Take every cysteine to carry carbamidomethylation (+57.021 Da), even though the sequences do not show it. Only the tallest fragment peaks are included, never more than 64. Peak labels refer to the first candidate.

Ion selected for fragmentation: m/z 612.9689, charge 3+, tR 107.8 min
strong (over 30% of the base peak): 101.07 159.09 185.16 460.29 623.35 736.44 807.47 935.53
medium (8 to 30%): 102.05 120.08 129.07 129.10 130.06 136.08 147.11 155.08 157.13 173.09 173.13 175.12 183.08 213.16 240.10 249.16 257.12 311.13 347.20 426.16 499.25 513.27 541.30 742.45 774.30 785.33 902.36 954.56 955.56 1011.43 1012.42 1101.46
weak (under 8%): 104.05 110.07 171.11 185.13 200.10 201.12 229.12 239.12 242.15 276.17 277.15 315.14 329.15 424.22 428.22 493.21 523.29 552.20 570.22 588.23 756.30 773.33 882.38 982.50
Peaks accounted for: 175.12 -> y1, 276.17 -> y2, 347.20 -> y3, 460.29 -> y4, 623.35 -> y5, 736.44 -> y6, 807.47 -> y7, 935.53 -> y8, 329.15 -> b3, 588.23 -> b6, 774.30 -> b7, 902.36 -> b8, 1101.46 -> b10, 523.29 -> y9-H2O++, 183.08 -> b2-H2O, 311.13 -> b3-H2O, 426.16 -> b4-H2O, 570.22 -> b6-H2O, 756.30 -> b7-H2O, 102.05 -> a1, 173.09 -> a2, 157.13 -> internal-AI-CO, 185.13 -> internal-AI, 200.10 -> internal-AQ, 249.16 -> internal-IY-CO, 257.12 -> internal-QQ, 277.15 -> internal-IY, 315.14 -> internal-WQ, 101.07 -> imm Q, 136.08 -> imm Y, 159.09 -> imm W
Candidates, best first:
1. EAQDSGWQQAIYLATR: 0.99
Formula: C80H121N23O27
Theoretical neutral mass: 1835.8802 Da
Bonds covered: 11 of 15
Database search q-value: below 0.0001
Protein's organism: Rhizobium johnstonii

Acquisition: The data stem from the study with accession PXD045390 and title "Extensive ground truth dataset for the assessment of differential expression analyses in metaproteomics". Peptides were generated by digestion with trypsin. Instrument: Orbitrap Exploris 480, HCD.